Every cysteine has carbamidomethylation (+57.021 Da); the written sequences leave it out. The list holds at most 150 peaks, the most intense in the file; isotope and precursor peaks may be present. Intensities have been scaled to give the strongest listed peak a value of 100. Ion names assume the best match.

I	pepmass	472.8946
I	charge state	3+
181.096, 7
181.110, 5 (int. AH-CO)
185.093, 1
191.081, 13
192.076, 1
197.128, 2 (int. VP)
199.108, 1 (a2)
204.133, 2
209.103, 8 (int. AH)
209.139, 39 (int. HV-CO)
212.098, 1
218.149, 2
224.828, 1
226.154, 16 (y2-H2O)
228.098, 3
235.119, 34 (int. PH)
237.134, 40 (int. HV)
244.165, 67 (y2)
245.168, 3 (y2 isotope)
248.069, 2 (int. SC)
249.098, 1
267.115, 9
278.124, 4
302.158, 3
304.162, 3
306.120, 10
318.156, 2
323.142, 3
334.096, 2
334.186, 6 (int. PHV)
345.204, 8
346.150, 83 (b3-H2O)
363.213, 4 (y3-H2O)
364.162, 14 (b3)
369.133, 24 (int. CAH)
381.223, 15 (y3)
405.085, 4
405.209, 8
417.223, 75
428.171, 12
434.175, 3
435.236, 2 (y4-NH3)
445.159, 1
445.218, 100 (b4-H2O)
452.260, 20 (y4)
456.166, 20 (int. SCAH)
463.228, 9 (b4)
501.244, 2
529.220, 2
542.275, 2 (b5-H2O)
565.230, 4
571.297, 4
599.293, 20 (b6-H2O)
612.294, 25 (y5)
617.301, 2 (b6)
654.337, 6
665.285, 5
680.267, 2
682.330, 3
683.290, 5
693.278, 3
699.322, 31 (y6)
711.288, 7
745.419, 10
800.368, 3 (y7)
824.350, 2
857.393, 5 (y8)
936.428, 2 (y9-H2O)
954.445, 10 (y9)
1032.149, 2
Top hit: EPHVPGTSCAHPK - 99%
PTMs: only the fixed ones
Theoretical neutral mass: 1415.6616 Da
Precursor mass error: +0.3 ppm
Share of listed intensity explained: 72%
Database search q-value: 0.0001
Protein: Shiftless antiviral inhibitor of ribosomal frameshifting protein (SHFL, Q9NUL5)
Position in protein: 215-227
Protein's organism: Homo sapiens
Order taken from the database: E1-H3, P12-K13

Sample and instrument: Source species: Homo sapiens. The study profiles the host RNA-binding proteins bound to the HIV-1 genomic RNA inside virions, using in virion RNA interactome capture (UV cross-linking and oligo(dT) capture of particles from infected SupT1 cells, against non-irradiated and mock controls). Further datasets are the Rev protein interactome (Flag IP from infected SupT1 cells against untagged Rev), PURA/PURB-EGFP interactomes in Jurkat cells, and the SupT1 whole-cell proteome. Sample conditions: strain: SupT1; material: virion RNA interactome capture eluate (oligo(dT) capture of purified viral particles). The proteins were cleaved with trypsin. The instrument was Q Exactive. These are deconvoluted peaks, so an ion of higher charge, the precursor included, can appear at its 1+ m/z.